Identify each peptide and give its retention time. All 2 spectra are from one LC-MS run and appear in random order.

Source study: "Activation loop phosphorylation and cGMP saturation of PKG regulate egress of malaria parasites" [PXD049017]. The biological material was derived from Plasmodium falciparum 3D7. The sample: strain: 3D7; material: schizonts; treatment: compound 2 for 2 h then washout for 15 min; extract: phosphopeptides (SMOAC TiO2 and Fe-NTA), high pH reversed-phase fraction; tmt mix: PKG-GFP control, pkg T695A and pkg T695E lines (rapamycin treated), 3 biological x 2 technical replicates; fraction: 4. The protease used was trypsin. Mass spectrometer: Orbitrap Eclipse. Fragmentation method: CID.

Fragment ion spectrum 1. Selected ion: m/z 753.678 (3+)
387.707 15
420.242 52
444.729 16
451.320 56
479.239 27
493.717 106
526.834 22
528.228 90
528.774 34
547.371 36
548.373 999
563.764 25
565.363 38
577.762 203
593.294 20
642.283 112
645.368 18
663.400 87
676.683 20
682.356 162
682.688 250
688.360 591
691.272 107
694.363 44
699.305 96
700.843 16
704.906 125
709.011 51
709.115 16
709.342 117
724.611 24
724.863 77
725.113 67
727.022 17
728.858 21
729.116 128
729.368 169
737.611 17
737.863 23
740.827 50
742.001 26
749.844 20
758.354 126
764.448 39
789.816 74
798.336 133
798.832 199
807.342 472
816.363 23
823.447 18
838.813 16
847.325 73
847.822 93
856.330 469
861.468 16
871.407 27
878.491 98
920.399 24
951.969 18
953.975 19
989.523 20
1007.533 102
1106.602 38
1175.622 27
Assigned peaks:
548.373,y2
807.342,b11-H3PO4²⁺
856.330,b11²⁺
577.762,b7-H3PO4²⁺
642.283,b8-H3PO4²⁺
691.272,b8²⁺
493.717,b5²⁺
1007.533,y6
878.491,y5
699.305,b9-H3PO4²⁺
847.822,b11-NH3²⁺
528.228,b6-H3PO4²⁺
663.400,y3
789.816,b10-H2O²⁺
847.325,b11-H2O²⁺
451.320,y1
420.242,b1
764.448,y4
1106.602,y7
871.407,y12-H3PO4²⁺
1175.622,y8-H3PO4
920.399,y12²⁺
749.844,y10-H2O²⁺
989.523,y6-H2O
645.368,b3-H3PO4
444.729,b5-H3PO4²⁺
861.468,y5-NH3
387.707,b4-H3PO4²⁺
Top hit: [TMTpro]-DRS[Phospho]ENS[Phospho]VENTDPK[TMTpro]
Confidence: very strong
Other candidates: none found
Elution time: 41.0 minutes

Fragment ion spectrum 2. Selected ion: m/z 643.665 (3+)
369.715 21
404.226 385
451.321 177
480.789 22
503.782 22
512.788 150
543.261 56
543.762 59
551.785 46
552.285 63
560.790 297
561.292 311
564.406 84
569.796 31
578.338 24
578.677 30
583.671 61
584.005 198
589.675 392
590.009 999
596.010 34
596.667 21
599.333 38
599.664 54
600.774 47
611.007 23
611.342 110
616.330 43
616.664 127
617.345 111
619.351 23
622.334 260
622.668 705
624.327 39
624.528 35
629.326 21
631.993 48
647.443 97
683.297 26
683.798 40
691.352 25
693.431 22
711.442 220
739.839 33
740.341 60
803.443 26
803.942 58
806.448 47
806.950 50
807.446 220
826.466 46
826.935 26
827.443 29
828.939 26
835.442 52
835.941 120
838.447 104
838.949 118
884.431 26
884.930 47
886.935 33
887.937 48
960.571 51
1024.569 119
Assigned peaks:
404.226,b4-H3PO4²⁺
561.292,b7-H3PO4²⁺ isotope
560.790,b7-H3PO4²⁺
622.334,precursor-CH4SO³⁺
711.442,y3
807.446,b4-H3PO4
451.321,y1
512.788,y6²⁺
1024.569,y6
647.443,y3-CH4SO
564.406,y2
740.341,b9²⁺ isotope
543.762,b6-H2O²⁺ isotope
543.261,b6-H2O²⁺
960.571,y6-CH4SO
600.774,b7-H2O²⁺
826.466,y4
683.798,b8²⁺ isotope
739.839,b9²⁺
683.297,b8²⁺
611.007,precursor-H3PO4³⁺
480.789,y6-CH4SO²⁺
503.782,y6-H2O²⁺
693.431,y3-H2O
369.715,b3²⁺
Top hit: [TMTpro]-RNYS[Phospho]PTDM[Oxidation]IK[TMTpro]
Confidence: very strong
Other candidates: none found
Elution time: 51.3 minutes